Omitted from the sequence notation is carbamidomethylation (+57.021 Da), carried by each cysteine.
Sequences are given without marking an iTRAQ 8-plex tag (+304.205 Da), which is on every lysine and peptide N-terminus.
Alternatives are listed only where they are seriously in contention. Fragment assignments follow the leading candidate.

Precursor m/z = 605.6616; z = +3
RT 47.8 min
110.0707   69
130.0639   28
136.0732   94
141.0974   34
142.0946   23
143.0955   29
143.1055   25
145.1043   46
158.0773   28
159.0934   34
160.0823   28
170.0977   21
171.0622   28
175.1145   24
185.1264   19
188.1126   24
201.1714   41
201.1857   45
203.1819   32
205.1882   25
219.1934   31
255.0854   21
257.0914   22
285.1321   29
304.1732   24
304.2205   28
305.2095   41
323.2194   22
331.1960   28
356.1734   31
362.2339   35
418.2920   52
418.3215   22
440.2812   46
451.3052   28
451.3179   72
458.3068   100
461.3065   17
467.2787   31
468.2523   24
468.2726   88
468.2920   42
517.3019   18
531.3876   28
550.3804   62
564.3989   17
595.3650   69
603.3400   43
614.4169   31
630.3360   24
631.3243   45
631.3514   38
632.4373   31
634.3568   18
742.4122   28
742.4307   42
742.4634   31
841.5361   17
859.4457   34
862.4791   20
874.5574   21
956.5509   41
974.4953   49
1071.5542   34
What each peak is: 458.3068 (y4); 595.3650 (y5); 742.4307 (y6); 1071.5542 (y9); 468.2726 (b1); 859.4457 (b4); 440.2812 (a1); 603.3400 (a2); 356.1734 (internal FHA); 110.0707 (imm(H)); 136.0732 (imm(Y)); 305.2095 (intact tag)
Putative IDs: {"YYIDDVFHALVR": 0.99}
PTMs: only the fixed ones | Chemical formula: C79[13C]7H127N20[15N]O22 | Mass error: -2.2 ppm | Intensity explained: 30% | Cleavages seen: 6 of 11 | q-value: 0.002 | Source protein: GTP-binding protein Rit1 (Rit1, P70426) | Protein's organism: Mus musculus | Residues whose order the peaks leave open: Y2-I3, D5-V6, A9-R12

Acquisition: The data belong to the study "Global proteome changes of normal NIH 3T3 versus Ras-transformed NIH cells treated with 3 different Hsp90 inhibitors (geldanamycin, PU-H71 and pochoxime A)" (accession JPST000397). The sample is from Mus musculus. Conditions of this sample: material: cultured fibroblast cells; time: 24 h treatment; medium: DMEM with 10% fetal bovine serum; mixed in run: normal NIH-3T3 and Ras-transformed NIH-3T3 cells treated with vehicle (DMSO), geldanamycin, PU-H71 or pochoxime A. Protease: trypsin. The measurements were made on TripleTOF 5600.